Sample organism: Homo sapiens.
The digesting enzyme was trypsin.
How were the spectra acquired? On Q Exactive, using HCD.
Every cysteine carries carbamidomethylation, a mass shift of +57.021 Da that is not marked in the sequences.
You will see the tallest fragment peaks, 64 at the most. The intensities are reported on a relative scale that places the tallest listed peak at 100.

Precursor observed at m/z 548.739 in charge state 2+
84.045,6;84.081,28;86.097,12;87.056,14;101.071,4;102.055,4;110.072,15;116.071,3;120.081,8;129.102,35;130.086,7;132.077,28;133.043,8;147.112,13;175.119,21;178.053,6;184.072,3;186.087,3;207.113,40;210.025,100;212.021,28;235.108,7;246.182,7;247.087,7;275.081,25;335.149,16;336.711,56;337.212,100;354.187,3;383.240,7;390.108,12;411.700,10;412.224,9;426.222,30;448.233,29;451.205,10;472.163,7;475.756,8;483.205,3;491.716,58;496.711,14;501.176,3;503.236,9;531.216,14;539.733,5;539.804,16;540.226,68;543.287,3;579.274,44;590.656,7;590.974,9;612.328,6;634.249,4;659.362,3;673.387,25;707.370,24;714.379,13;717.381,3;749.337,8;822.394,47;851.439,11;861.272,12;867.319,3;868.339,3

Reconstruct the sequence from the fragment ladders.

The precursor ion at m/z 548.739 carries charge 2+, so its neutral mass is 1095.463 Da.

y series, read from the C-terminus, starting from water plus a proton (19.018):
y1 175.119: +156.101 = R
y2 335.149: +160.030 = C(+57.02)
y3 448.233: +113.084 = L/I
y4 579.274: +131.041 = M
y5 707.370: +128.096 = K
y6 822.394: +115.024 = D
Taking the last y ion from MH+ leaves 274.08 = perhaps C(+57.02) + N (order unknown)

b ions read from the N-terminal end; the starting point is a proton (1.007):
b2 275.081: +274.074 = perhaps C(+57.02) + N (order unknown)
b3 390.108: +115.027 = D

These singly charged ions give only part of the sequence: [274.074]DKMLCR. Mass does not tell L from I, so L stands for either.

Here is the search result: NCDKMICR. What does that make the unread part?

NC[Carbamidomethyl] weighs 274.074, for the gap of 274.074.
The peptide's calculated mass is 1095.462 Da.

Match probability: 0.99
Assignments:
84.081	immonium K-NH3
86.097	immonium L/I
87.056	a(1)
133.043	immonium C(cam)
175.119	y(1)
247.087	a(2)
275.081	b(2)
335.149	y(2)
354.187	y(5)^2
390.108	b(3)
411.700	y(6)^2
448.233	y(3)
483.205	y(7)-NH3^2
491.716	y(7)^2
501.176	b(4)-NH3
539.733	precursor-H2O^2
540.226	precursor-NH3^2
579.274	y(4)
707.370	y(5)
822.394	y(6)